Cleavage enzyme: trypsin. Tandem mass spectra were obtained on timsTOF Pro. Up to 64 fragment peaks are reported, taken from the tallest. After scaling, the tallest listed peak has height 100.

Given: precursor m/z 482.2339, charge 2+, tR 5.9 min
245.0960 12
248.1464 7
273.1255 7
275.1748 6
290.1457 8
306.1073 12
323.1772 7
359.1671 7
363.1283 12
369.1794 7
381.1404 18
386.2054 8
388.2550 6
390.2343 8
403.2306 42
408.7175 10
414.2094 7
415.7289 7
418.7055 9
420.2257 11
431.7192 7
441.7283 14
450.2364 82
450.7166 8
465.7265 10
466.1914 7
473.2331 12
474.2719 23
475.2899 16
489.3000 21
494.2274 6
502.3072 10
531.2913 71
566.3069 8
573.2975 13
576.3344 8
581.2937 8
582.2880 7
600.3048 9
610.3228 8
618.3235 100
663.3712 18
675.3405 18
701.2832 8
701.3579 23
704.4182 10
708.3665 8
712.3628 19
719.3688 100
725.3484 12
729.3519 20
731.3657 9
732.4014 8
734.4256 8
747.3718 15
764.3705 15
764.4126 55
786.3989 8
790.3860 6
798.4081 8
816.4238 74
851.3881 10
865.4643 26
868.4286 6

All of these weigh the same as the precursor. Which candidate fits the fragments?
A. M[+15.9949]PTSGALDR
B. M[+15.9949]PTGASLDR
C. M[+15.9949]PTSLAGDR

A = M[+15.9949]PTSGALDR.

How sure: confident, 99%
Marked peaks: 618.3235 is y6, 719.3688 is y7, 450.2364 is precursor-CH4SO++, 816.4238 is y8, 531.2913 is y5, 403.2306 is y3, 701.3579 is y7-H2O, 474.2719 is y4, 725.3484 is b8-CH4SO, 245.0960 is b2, 473.2331 is precursor-H2O++, 408.7175 is y8++, 600.3048 is y6-H2O, 386.2054 is y3-NH3, 290.1457 is y2, 798.4081 is y8-H2O, 610.3228 is b7-CH4SO, 369.1794 is b4-CH4SO